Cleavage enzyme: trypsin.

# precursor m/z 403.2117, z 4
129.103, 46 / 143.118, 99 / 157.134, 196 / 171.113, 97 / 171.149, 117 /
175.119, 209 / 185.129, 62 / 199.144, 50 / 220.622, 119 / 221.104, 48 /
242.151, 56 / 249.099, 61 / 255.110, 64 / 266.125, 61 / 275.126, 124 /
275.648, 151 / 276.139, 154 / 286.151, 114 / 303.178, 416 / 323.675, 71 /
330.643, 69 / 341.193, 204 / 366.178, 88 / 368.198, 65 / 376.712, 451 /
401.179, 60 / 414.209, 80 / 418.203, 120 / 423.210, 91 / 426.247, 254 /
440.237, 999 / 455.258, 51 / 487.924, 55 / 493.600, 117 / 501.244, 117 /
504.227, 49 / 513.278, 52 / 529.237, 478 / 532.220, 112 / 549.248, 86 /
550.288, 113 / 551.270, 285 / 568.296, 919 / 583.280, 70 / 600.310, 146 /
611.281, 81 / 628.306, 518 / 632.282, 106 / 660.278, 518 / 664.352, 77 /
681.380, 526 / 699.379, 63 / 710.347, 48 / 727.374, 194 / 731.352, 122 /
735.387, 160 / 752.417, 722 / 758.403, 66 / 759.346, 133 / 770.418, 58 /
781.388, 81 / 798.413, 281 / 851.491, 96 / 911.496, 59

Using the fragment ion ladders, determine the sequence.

Precursor record: m/z 403.2117 | charge 4+ | neutral mass 1608.818 Da.

Beginning at water plus a proton (19.018), read the y ions from the C-terminus:
y1 175.119: +156.101 = R
y2 303.178: +128.059 = Q
y3 440.237: +137.059 = H
y4 568.296: +128.059 = Q
y5 681.380: +113.084 = L/I
y6 752.417: +71.037 = A
y7 851.491: +99.074 = V
From the last y ion to the whole peptide (MH+): 758.33 = residues not identified by this step

Reading the b ions from the N-terminus, with a proton (1.007) as the start:
b ion 532.220: +531.213 = residues not identified by this step
b ion 660.278: +128.058 = Q
b ion 759.346: +99.068 = V

Reading, N- to C-terminus: <gap 531.213>QVVALQHQR (unresolved stretches are given as masses). Read L as L or I.

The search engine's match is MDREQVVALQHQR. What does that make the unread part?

- MDRE: calculated 531.211, observed 531.213
Total: 1608.815 Da calculated, 1608.818 Da from the precursor.

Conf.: 99%
Assignments: 440.237 y3+; 568.296 y4+; 752.417 y6+; 681.380 y5+; 660.278 b5+; 529.237 int DREQ; 376.712 y6++; 303.178 y2+; 551.270 y4-NH3+; 426.247 y7++; 175.119 y1+; 341.193 y5++; 157.134 int AL-CO; 735.387 y6-NH3+; 276.139 y4-NH3++; 759.346 b6+; 731.352 a6+; 220.622 y3++; 171.149 int VV-CO; 493.600 y12+++; 286.151 y2-NH3+; 550.288 y4-H2O+; 532.220 b4+; 632.282 a5+; 143.118 int VA-CO; 171.113 int VA; 851.491 y7+; 423.210 y3-NH3+; 414.209 int REQ; 664.352 y5-NH3+; 330.643 b5++; 368.198 y6-NH3++; 185.129 int AL; 266.125 int QH; 401.179 int DRE; 242.151 int LQ; 513.278 int REQV; 455.258 y11+++; 199.144 int VV; 504.227 a4+